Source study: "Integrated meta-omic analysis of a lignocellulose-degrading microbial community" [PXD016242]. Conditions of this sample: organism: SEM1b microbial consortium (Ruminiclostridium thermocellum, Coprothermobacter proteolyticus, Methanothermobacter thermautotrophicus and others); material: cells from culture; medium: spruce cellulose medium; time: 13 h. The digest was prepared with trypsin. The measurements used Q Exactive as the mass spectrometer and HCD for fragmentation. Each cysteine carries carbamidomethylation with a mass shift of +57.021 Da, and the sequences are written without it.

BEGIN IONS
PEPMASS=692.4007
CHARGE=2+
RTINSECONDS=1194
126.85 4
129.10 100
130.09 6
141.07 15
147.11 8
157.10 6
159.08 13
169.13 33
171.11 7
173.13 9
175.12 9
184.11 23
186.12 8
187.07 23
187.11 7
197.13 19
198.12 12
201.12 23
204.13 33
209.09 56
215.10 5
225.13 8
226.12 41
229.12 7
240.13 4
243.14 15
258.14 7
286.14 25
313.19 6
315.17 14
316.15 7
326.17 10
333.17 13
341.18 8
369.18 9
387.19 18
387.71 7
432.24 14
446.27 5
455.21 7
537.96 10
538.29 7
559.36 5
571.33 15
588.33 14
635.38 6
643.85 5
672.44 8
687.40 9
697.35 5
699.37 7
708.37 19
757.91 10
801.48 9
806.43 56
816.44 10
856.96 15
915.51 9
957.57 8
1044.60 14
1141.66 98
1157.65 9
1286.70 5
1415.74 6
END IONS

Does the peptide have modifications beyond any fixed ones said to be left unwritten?
No modification to report.

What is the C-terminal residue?
The residue is arginine (R).

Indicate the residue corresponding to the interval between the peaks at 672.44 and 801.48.
Peak-to-peak difference 129.04; matches glutamate (E), residue mass 129.04.

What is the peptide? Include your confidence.
NKPSGVEIILTGR, 0.99

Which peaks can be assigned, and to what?
175.12 → y1
446.27 → y4
559.36 → y5
672.44 → y6
801.48 → y7
957.57 → y9
1044.60 → y10
1141.66 → y11
571.33 → y11^2+
635.38 → y12^2+
243.14 → b2
225.13 → b2-18
226.12 → b2-17
286.14 → internal-GVE
313.19 → internal-KPS
341.18 → internal-PSGV

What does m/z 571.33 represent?
m/z 571.33 is identified as y11^2+, representing the last 11 residues (PSGVEIILTGR), charge 2+.

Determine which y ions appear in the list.
y1, y4, y5, y6, y7, y9, y10, y11 and y12.

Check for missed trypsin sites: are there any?
It has none.

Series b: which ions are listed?
b2.